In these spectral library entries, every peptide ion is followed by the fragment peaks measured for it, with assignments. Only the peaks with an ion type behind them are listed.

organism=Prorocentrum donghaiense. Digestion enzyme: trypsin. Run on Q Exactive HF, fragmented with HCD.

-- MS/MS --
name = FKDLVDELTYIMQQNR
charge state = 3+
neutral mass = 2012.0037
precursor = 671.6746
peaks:
101.071/97 "imm(Q)"
102.055/49 "imm(E)"
104.053/138 "imm(M)"
112.087/31 "imm(R-NH3)"
120.081/260 "imm(F)"
136.075/983 "imm(Y)"
158.092/25 "y1-NH3"
175.119/185 "y1"
201.123/89 "internal-DL-CO"
229.118/102 "internal-DL"
237.122/127 "internal-TY-CO"
243.133/25 "internal-EL"
245.075/123 "internal-DE"
260.105/34 "internal-MQ"
265.118/54 "internal-TY"
272.139/53 "y2-NH3"
276.170/42 "b2"
289.161/118 "y2"
328.185/42 "internal-DLV"
358.162/30 "internal-DEL"
400.188/37 "y3-NH3"
417.220/250 "y3"
504.278/31 "b4"
528.246/49 "y4-NH3"
545.278/418 "y4"
603.344/40 "b5"
659.291/95 "y5-NH3"
676.318/999 "y5"
718.381/29 "b6"
789.401/449 "y6"
847.419/135 "b7"
952.467/315 "y7"
960.505/42 "b8"
1043.546/90 "b9-H2O"
1053.515/158 "y8"
1061.563/46 "b9"
1206.612/30 "b10-H2O"
Confidence in the match: almost certain

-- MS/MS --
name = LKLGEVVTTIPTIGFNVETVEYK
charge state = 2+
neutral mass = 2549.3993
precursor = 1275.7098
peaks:
120.081/37 "imm(F)"
129.102/379 "y1-H2O"
130.086/48 "y1-NH3"
136.075/71 "imm(Y)"
147.112/105 "y1"
171.113/51 "internal-LG"
201.123/43 "internal-VT"
229.117/70 "internal-EV"
242.185/193 "b2"
286.139/125 "internal-GEV"
292.164/35 "y2-H2O"
300.155/159 "internal-LGE"
310.175/293 "y2"
330.165/36 "internal-VET"
337.259/63 "b3-H2O"
355.270/107 "b3"
385.205/87 "internal-GEVV"
399.223/255 "internal-LGEV"
418.208/35 "internal-GFNV"
421.208/154 "y3-H2O"
428.250/85 "internal-KLGE"
439.218/138 "y3"
538.286/114 "y4"
541.335/164 "b5"
612.407/119 "a6"
622.393/45 "b6-H2O"
630.319/56 "internal-PTIGFN"
639.332/183 "y5"
640.406/347 "b6"
739.470/371 "b7"
768.373/138 "y6"
822.509/60 "b8-H2O"
840.526/146 "b8"
842.494/42 "b16 2+"
867.442/77 "y7"
923.557/160 "b9-H2O"
941.574/245 "b9"
981.488/82 "y8"
1036.639/328 "b10-H2O"
1054.649/439 "b10"
1128.547/45 "y9"
1185.575/247 "y10"
1298.663/54 "y11"
1399.700/36 "y12"
1478.750/55 "y13-H2O"
1479.748/57 "y13-NH3"
1496.760/999 "y13"
1609.843/128 "y14"
1710.884/100 "y15"
1811.948/127 "y16"
1911.020/83 "y17"
Confidence in the match: almost certain